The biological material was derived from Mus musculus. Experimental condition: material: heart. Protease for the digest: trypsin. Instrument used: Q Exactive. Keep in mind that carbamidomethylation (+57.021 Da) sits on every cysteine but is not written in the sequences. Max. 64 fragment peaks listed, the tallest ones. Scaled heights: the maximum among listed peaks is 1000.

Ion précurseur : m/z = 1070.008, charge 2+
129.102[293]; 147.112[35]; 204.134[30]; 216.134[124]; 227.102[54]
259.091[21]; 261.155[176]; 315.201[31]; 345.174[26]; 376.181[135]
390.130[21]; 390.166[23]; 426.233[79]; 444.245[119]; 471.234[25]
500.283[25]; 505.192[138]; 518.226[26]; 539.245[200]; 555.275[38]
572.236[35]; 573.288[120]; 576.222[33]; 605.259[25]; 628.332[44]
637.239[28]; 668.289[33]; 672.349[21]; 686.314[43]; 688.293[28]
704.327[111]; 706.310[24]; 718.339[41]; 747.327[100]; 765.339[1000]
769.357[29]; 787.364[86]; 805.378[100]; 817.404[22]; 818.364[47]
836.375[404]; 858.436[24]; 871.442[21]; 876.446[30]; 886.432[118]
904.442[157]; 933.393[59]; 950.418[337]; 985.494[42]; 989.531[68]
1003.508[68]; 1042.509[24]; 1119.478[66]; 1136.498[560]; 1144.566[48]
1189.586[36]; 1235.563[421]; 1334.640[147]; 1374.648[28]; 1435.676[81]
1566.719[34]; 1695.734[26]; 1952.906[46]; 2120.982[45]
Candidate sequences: {"VSKEEMTVVWNAPEYDGGK": 0.99}
Modified residues: none; Chemical formula: C94H143N23O32S; Monoisotopic mass: 2137.9990 Da; Explained intensity: 91%; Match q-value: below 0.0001; Protein's organism: Mus musculus; Precursor neutral mass: 2138.001 Da
Identified fragments:
y1: 147.112
y2: 204.134
y3: 261.155
y4: 376.181
y5: 539.245
y6: 668.289
y7: 765.339
y8: 836.375
y9: 950.418
y10: 1136.498
y11: 1235.563
y12: 1334.640
y13: 1435.676
y13^2: 718.339
y14: 1566.719
y17: 1952.906
b3: 315.201
b4: 444.245
b5: 573.288
b6: 704.327
b7: 805.378
b8: 904.442
b9: 1003.508
b10: 1189.586
y1-H2O: 129.102
y7-H2O: 747.327
y8-H2O: 818.364
y9-NH3: 933.393
y10-NH3: 1119.478
b4-H2O: 426.233
b5-H2O: 555.275
b6-H2O: 686.314
b7-H2O: 787.364
b8-H2O: 886.432
b9-H2O: 985.494
a8: 876.446
int(SK): 216.134
int(PE): 227.102
int(EE): 259.091
int(SKE): 345.174
int(EEM): 390.130
int(PEY): 390.166
int(VWNA): 471.234
int(PEYD): 505.192
int(KEEM): 518.226